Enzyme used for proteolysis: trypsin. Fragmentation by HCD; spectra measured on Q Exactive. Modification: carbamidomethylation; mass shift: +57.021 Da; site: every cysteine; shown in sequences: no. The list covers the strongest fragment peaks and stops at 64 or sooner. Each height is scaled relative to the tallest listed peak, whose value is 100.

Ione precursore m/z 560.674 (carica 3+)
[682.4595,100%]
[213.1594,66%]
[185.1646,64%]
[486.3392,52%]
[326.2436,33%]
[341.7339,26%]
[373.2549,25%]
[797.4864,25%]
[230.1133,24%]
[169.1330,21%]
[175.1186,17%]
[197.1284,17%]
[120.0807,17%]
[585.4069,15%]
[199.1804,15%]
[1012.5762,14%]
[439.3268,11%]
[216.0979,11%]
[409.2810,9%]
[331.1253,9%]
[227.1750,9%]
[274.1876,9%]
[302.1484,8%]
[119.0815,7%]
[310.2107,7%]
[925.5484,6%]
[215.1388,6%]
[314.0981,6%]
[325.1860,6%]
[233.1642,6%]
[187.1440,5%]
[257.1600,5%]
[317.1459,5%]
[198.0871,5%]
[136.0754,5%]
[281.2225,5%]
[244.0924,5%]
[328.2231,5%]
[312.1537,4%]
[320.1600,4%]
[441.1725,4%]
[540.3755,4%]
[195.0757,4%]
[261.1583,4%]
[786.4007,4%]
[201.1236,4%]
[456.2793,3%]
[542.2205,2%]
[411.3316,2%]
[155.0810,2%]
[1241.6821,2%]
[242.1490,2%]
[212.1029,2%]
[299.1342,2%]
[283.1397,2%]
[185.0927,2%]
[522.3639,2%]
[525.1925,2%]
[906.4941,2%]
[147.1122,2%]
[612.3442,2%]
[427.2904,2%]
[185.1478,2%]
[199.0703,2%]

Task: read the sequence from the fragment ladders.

The neutral mass of the precursor (m/z 560.674, 3+) is 1679.000 Da.

Take water plus a proton (19.018) as the start and read the y series from the C-terminus:
y1 175.1186: +156.1008 = R
y2 274.1876: +99.0690 = V
y3 373.2549: +99.0673 = V
y4 486.3392: +113.0843 = L/I
y5 585.4069: +99.0677 = V
y6 682.4595: +97.0526 = P
y7 797.4864: +115.0269 = D
y8 925.5484: +128.0620 = Q
y9 1012.5762: +87.0278 = S
y11 1241.6821: +229.1059 = perhaps Q + T (order unknown)
Beyond the last y ion, up to the whole peptide (MH+): 438.33 = an unassigned stretch

Beginning at a proton (1.007), read the b ions from the N-terminus:
b2 213.1594: +212.1521 = perhaps L/I + V (order unknown)
b3 326.2436: +113.0842 = L/I
b4 439.3268: +113.0832 = L/I
b5 540.3755: +101.0487 = T

Joining the ladders at b 540.3755 and y 1012.5762: 128.06 = Q

Together the steps give (212.1521 Da)LLTQSQDPVLVVR, with each open stretch written as its mass. Leu and Ile weigh the same, so both are written L.

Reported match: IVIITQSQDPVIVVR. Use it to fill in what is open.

212.1521: IV, 212.152 by calculation
The peptide's calculated mass is 1678.998 Da.

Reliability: 99%
Identified fragments:
int(PV-CO)	169.13
y1	175.12
a2	185.16
int(IT-CO)	187.14
int(PV)	197.13
int(QS-H2O)	198.09
int(II-CO)	199.18
int(TQ-H2O)	212.10
b2	213.16
int(IT)	215.14
int(QS)	216.10
int(II)	227.18
int(TQ)	230.11
int(QD)	244.09
y2-NH3	257.16
y2	274.19
int(TQS-H2O)	299.13
int(PVI)	310.21
int(DPV)	312.15
int(TQS)	317.15
b3	326.24
int(IIT)	328.22
int(SQD)	331.13
y6²⁺	341.73
y3	373.25
int(PVIV)	409.28
a4	411.33
int(VIIT)	427.29
b4	439.33
int(IITQ)	456.28
y4	486.34
b5-H2O	522.36
b5	540.38
y5	585.41
y11-H2O²⁺	612.34
y6	682.46
y7	797.49
y8	925.55
y9	1012.58
y11	1241.68